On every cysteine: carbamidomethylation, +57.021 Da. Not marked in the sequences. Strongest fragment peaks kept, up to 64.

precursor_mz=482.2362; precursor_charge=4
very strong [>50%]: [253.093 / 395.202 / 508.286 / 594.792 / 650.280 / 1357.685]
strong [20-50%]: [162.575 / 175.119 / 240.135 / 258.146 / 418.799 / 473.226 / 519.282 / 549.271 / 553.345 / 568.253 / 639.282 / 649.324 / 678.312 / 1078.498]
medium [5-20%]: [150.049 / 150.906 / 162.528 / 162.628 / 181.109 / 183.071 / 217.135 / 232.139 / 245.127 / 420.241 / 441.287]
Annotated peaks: y1 +R = 175.119, y2 +G = 232.139, y3 +Y = 395.202, y4 +I = 508.286, y8++ = 473.226, y10++ +KD = 594.792, b2 +HD = 253.093, b5 +PFA = 568.253, b6 +A = 639.282, int. PF = 245.127
Putative peptide: HDPFAAVKDEHGNIYGR (99%)
PTMs: none | Formula: C85H124N26O26 | Calculated monoisotopic mass: 1924.9180 Da | Mass error: -1.2 ppm | Protein: N-acyl-aliphatic-L-amino acid amidohydrolase (acy1, A0A6P6J6T5) | Measured neutral mass: 1924.916 Da

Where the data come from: The sample was obtained from Carassius carassius. Experimental condition: material: brain; extract: phosphopeptides (TiO2 enrichment). The peptides result from digestion with trypsin. Acquisition instrument: Q Exactive.